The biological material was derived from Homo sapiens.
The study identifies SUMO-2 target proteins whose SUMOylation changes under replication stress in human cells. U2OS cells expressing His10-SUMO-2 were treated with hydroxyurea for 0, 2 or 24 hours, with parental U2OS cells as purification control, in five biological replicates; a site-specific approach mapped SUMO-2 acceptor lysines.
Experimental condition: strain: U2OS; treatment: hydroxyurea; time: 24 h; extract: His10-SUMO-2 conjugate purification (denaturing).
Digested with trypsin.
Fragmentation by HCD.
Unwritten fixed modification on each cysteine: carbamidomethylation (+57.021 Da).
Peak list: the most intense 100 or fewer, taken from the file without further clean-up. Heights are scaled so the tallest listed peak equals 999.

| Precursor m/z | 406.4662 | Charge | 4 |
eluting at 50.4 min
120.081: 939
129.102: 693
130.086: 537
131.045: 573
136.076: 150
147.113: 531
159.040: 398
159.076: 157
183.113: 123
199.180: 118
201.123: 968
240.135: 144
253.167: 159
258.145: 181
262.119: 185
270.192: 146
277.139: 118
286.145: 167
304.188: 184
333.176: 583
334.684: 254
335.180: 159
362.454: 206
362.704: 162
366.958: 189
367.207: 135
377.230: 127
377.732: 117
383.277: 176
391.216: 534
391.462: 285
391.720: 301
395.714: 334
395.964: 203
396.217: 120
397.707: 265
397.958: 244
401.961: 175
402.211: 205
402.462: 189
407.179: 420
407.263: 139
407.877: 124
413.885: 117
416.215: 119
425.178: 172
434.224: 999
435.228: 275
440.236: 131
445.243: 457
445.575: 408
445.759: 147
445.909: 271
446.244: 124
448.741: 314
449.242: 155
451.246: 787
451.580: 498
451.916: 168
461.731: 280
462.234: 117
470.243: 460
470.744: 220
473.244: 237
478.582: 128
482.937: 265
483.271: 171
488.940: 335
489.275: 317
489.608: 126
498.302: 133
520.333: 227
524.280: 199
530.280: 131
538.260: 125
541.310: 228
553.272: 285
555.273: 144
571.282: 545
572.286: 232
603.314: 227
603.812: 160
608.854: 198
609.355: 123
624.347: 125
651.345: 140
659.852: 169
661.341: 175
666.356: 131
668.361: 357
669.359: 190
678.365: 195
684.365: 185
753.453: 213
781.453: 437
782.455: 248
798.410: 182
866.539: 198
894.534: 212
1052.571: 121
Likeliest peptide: [+43.0058]-DLIRHFNIHTGEK
Estimated probability: 99%
PTMs: carbamylation on the N-terminus
Calculated mass: 1621.8325 Da
Share of listed intensity explained: 54%
Backbone bonds with an ion: 10 of 12
From protein: Zinc finger protein 460 (ZNF460, Q14592)
Location: 406-418
Protein's organism: Homo sapiens
Residues the ladder does not order: I3-R4, G11-E12
Fragment annotation:
| m/z | ion |
|---|---|
| 120.081 | Imm-F |
| 129.102 | y1-H2O |
| 130.086 | y1-NH3 |
| 131.045 | a1 |
| 147.113 | y1 |
| 159.040 | b1 |
| 159.076 | int(TG) |
| 258.145 | y2-H2O |
| 262.119 | int(FN) |
| 270.192 | int(IR) |
| 277.139 | y5-H2O++ |
| 286.145 | y5++ |
| 333.176 | y3 |
| 366.958 | y12++++ |
| 367.207 | y12++++ M+1 |
| 383.277 | int(LIR) |
| 401.961 | prec-H2O++++ |
| 402.211 | prec-NH3++++ |
| 402.462 | prec-NH3++++ M+1 |
| 416.215 | y4-H2O |
| 425.178 | int(HTGE) |
| 434.224 | y4 |
| 435.228 | y4 M+1 |
| 451.246 | y11+++ |
| 451.580 | y11+++ M+1 |
| 451.916 | y11+++ M+2 |
| 461.731 | b7-NH3++ |
| 462.234 | b7-NH3++ M+1 |
| 470.243 | b7++ |
| 470.744 | b7++ M+1 |
| 473.244 | y8++ |
| 488.940 | y12+++ |
| 489.275 | y12+++ M+1 |
| 489.608 | y12+++ M+2 |
| 520.333 | int(LIRH) |
| 524.280 | b4-NH3 |
| 541.310 | b4 |
| 553.272 | y5-H2O |
| 571.282 | y5 |
| 572.286 | y5 M+1 |
| 661.341 | b5-NH3 |
| 666.356 | y6-H2O |
| 678.365 | b5 |
| 684.365 | y6 |
| 798.410 | y7 |
| 1052.571 | b8 |